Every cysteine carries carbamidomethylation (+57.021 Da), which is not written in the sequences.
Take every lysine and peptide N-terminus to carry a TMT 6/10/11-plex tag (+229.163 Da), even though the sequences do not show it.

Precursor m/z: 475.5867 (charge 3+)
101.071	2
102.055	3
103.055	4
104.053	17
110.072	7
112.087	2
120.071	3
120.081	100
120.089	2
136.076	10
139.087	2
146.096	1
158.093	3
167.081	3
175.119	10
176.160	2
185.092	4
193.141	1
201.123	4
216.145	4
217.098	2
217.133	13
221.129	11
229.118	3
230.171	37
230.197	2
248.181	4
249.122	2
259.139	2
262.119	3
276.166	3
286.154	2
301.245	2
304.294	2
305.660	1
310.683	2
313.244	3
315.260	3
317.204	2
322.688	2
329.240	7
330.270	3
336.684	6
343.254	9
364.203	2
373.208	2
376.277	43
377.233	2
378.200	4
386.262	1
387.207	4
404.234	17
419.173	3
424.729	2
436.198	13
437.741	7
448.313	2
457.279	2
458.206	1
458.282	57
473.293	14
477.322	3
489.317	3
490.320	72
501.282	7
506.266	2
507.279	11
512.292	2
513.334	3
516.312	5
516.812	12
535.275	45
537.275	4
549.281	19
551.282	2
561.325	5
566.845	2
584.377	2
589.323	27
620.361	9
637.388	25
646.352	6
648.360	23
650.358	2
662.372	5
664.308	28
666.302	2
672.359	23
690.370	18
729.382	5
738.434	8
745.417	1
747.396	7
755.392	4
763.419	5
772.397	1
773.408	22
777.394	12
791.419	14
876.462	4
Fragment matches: 175.119 (y1+ +R), 276.166 (y2+ +T), 436.198 (y3+ +C), 549.281 (y4+ +I), 664.308 (y5+ +D), 777.394 (y6+ +L), 317.204 (b1+ +S), 404.234 (b2+ +S), 535.275 (b3+ +M), 648.360 (b4+ +I), 876.462 (b6+ +LD), 158.093 (y1-NH3+), 259.139 (y2-NH3+), 419.173 (y3-NH3+), 507.279 (a3+), 620.361 (a4+), 104.053 (immonium M), 112.087 (immonium R-NH3), 230.171 (cleaved tag)
Peptide call: SSMILDICTR
Assignment confidence: secure
Formula: C56[13C]4H106N15[15N]O19S2; Calculated monoisotopic mass: 1423.7366 Da; Cleavages seen: 9 of 9; Source protein: Complement C3 (C3, P01026); Order taken from the database: none

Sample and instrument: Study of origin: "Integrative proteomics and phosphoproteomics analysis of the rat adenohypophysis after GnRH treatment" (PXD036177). The sample was obtained from Rattus norvegicus. Protease used: trypsin. Spectra were acquired by HCD fragmentation; the instrument was Q Exactive HF.